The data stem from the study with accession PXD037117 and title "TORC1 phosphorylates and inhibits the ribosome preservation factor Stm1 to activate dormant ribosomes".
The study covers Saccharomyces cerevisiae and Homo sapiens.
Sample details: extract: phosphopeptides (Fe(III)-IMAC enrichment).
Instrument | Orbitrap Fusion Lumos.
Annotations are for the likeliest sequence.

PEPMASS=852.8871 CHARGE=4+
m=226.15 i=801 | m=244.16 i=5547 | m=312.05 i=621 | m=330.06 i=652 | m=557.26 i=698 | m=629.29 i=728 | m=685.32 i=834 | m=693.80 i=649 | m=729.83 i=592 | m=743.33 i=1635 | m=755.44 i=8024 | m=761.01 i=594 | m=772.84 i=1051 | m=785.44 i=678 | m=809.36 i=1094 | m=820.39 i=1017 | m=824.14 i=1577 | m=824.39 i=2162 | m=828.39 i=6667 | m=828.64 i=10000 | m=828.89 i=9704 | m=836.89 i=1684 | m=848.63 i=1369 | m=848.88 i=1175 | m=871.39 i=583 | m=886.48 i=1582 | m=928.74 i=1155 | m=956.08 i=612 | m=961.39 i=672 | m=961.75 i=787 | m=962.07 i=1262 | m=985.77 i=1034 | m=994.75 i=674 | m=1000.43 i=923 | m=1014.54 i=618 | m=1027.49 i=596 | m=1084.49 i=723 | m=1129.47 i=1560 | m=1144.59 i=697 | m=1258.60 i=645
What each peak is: 244.16 is y2 +PK, 785.44 is y7, 886.48 is y8 +T, 1014.54 is y9 +Q, 1258.60 is y11 +DE, 557.26 is b5, 743.33 is b7 +AD, 871.39 is b8 +Q, 1000.43 is b9 +E, 1129.47 is b10 +E, 629.29 is b11++ +K, 693.80 is b12++ +E, 772.84 is b14++ +AS, 836.89 is b15++ +K, 961.39 is b25+++, 226.15 is y2-H2O, 1027.49 is y19-H3PO4++, 1084.49 is b20-H3PO4++, 828.39 is parent-H3PO4++++, 848.63 is parent-NH3++++, 828.64 is parent-H3PO4++++ isotope, 828.89 is parent-H3PO4++++ 2nd isotope, 848.88 is parent-NH3++++ isotope
What it could be:
1. ERAAEADQEEKEASKPDVS(+79.97)DEQTEEVALPK	0.55
2. ERAAEADQEEKEAS(+79.97)KPDVSDEQTEEVALPK	0.45
Observed mass: 3407.519 Da